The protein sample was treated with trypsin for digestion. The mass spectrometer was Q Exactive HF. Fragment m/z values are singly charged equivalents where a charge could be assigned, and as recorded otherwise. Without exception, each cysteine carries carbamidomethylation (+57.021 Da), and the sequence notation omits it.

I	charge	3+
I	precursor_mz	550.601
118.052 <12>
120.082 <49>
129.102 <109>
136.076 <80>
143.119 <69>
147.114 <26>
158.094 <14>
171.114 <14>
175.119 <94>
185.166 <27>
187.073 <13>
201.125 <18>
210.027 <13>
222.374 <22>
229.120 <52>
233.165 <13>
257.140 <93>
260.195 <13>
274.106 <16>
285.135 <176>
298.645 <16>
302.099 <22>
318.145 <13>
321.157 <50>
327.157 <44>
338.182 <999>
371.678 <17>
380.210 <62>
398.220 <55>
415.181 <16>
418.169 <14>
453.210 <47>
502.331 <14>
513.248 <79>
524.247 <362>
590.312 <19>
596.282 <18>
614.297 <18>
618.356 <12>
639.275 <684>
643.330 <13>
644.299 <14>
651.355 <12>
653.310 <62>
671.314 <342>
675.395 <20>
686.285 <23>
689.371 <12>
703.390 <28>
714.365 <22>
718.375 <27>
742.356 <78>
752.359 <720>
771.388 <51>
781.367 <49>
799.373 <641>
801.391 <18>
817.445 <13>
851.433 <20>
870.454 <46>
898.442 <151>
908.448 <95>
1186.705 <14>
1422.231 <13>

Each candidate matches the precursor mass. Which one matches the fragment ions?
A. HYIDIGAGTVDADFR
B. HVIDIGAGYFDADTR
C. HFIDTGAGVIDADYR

C
In terms of matched b and y ions, the counts are 1 for A, 1 for B and 17 for C.

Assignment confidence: 99%
Peaks accounted for:
120.082 immonium F
136.076 immonium Y
158.094 y1-NH3
175.119 y1
187.073 internal-DA
201.125 internal-ID-CO
229.120 internal-ID
257.140 a2
274.106 internal-DTG
285.135 b2
298.645 b5-H2O(2+)
302.099 internal-DAD
321.157 y2-NH3
327.157 b6-H2O(2+)
338.182 y2
371.678 b7(2+)
380.210 b3-H2O
398.220 b3
415.181 internal-IDAD
453.210 y3
513.248 b4
524.247 y4
596.282 b5-H2O
614.297 b5
639.275 y5
653.310 b6-H2O
671.314 b6
742.356 b7
752.359 y6
781.367 b8-H2O
799.373 b8
851.433 y7
870.454 a9
898.442 b9
908.448 y8